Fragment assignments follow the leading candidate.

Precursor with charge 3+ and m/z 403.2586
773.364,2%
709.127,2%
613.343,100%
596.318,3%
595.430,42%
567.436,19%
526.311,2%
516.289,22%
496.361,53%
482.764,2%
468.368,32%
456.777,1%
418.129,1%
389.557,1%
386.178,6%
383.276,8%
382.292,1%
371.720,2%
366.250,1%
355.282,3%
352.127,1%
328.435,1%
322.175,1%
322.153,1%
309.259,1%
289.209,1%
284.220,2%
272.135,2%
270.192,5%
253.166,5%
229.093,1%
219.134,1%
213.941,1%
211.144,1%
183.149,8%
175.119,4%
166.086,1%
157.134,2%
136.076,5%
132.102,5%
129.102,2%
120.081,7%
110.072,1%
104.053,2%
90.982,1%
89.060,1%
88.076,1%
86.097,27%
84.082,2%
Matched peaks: imm(L/I) at 86.097, y1 at 175.119, int PL-CO at 183.149, int PL at 211.144, int NN at 229.093, b2-NH3 at 253.166, b2 at 270.192, y2-NH3 at 272.135, a3 at 355.282, b3-NH3 at 366.250, b3 at 383.276, y3-NH3 at 386.178, a4 at 468.368, b4 at 496.361, y4 at 516.289, a5 at 567.436, b5 at 595.430, y5-NH3 at 596.318, y5 at 613.343
Top candidate: IRIIVPLNNR
Confidence: high, 99%
Other contenders: -
Modified residues: none
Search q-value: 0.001
Organism: Homo sapiens

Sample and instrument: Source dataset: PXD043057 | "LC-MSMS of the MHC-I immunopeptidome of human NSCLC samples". The origin of the sample is Homo sapiens. Sample details: material: lung tumor tissue; clinical group: non-small cell lung carcinoma; extract: MHC class I immunoprecipitation (W6/32), eluted peptides. Digestion enzyme: none used. Source instrument: orbitrap.